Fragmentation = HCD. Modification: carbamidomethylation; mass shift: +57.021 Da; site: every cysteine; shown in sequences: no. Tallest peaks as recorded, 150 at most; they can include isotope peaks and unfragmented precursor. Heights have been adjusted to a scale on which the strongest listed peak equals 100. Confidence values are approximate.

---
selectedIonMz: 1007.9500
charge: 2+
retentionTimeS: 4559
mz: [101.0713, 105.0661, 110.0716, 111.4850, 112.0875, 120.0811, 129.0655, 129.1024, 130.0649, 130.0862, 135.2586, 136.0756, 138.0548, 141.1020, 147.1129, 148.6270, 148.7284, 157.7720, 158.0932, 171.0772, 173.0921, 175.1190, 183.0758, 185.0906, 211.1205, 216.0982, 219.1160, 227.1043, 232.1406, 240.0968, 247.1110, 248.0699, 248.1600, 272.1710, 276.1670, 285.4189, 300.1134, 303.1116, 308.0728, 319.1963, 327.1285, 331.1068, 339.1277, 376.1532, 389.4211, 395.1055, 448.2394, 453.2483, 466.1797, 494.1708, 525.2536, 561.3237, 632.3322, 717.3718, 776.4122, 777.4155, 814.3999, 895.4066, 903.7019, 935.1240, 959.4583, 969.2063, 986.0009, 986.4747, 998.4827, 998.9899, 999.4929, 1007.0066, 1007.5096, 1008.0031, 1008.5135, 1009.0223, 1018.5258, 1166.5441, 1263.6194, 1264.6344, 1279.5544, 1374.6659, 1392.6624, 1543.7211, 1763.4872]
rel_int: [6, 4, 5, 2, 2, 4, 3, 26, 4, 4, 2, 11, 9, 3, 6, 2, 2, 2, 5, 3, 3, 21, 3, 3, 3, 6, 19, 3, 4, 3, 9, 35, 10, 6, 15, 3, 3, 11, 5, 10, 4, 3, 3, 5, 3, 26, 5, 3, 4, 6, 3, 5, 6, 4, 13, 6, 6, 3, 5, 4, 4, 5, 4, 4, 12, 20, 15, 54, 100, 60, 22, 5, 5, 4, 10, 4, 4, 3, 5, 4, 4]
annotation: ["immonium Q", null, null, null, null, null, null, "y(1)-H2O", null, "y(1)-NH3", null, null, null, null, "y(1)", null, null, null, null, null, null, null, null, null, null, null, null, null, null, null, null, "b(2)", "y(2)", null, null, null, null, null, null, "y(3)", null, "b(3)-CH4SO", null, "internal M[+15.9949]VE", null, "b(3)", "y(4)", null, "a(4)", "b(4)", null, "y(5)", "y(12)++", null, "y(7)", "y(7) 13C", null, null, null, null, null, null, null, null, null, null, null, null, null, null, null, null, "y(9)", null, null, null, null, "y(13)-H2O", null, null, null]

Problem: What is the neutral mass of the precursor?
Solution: The expression (m/z − 1.00728) × 2 evaluates to 2013.885 Da.

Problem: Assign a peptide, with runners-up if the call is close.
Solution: SCM[+15.9949]VEESGTLESQLEATK, probability 0.99

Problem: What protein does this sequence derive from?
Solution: Spectrin alpha chain, non-erythrocytic 1 (SPTAN1, Q13813), residues 2232 to 2249.

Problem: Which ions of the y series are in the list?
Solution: y1, y2, y3, y4, y5, y7, y9 and y12.